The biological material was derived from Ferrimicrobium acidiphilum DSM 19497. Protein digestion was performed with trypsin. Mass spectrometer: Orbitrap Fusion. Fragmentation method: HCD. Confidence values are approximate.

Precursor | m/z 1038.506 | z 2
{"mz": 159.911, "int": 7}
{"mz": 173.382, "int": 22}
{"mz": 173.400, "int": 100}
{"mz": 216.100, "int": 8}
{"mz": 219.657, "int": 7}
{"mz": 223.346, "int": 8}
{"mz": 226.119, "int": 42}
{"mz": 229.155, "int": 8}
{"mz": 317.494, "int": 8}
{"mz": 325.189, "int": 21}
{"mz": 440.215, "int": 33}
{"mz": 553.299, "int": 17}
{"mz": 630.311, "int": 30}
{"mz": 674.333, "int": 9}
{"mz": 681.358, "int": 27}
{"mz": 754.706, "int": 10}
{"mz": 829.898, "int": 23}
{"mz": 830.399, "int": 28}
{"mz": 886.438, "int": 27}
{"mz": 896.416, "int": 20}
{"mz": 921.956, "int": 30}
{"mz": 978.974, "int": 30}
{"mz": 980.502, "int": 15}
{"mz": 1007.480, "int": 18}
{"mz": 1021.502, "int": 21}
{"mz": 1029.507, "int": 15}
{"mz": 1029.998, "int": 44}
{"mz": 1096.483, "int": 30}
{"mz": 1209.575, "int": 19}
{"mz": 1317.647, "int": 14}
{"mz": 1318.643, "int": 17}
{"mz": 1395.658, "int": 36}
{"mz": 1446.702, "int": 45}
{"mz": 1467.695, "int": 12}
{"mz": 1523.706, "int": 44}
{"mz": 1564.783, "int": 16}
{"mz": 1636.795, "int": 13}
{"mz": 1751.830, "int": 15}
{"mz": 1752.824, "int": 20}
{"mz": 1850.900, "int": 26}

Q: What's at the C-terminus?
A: Threonine [T].

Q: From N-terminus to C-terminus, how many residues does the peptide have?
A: Residue count: 19.

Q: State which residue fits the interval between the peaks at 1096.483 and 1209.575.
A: A residue mass of 113.084, that of leucine or isoleucine (L/I), matches the observed gap of 113.092.

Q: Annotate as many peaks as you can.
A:
- 216.100: y2-H2O
- 226.119: b2
- 325.189: b3
- 440.215: b4
- 553.299: b5
- 630.311: y6
- 681.358: b7
- 829.898: b15++
- 830.399: b15++ isotope
- 886.438: b16++
- 896.416: y8
- 921.956: b17++
- 978.974: b18++
- 1029.507: p-H2O++
- 1029.998: p-NH3++
- 1096.483: y10
- 1209.575: y11
- 1317.647: b12
- 1318.643: b12 isotope
- 1395.658: y12
- 1446.702: b13
- 1523.706: y14
- 1636.795: y15
- 1751.830: y16
- 1752.824: y16 isotope
- 1850.900: y17

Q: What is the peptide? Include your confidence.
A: {"PQVDLGAWLAEHEPDLANT": "99%"}

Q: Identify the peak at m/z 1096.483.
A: At m/z 1096.483: y10, corresponding to the last 10 residues (AEHEPDLANT), charge 1+.